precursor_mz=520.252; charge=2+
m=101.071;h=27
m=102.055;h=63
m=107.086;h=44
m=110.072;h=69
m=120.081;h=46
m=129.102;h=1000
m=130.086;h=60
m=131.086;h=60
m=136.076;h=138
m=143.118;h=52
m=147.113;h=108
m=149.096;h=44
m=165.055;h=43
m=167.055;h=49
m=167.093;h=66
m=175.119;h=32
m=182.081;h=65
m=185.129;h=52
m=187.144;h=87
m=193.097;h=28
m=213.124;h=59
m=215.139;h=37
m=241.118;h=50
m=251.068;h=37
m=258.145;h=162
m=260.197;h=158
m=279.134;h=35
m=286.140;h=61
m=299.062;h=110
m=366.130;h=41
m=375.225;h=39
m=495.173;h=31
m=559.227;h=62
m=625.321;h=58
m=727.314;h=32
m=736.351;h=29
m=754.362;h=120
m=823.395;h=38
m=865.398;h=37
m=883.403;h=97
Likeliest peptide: [+57.0215]-VEESYDLK (confidence 0.85); else other (confidence 0.15)
Mods: carbamidomethylation on the N-terminus
Theoretical neutral mass: 1038.4870 Da
Share of listed intensity explained: 64%
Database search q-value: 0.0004
Protein: Serpin B3 (SERPINB3, P29508)
Location: 289-296
Precursor neutral mass: 1038.489 Da
Assignments: 102.055 Imm-E, 129.102 a1, 130.086 y1-NH3, 136.076 Imm-Y, 147.113 y1, 258.145 a2, 260.197 y2, 286.140 b2, 366.130 int SYD, 375.225 y3, 495.173 int ESYD, 625.321 y5, 736.351 y6-H2O, 754.362 y6, 865.398 y7-H2O, 883.403 y7

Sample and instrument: This sample is of Homo sapiens origin. The sample: material: skin stratum corneum (tape strip); clinical group: normal skin. Cleavage enzyme: trypsin. Instrument = Q Exactive; fragmentation = HCD.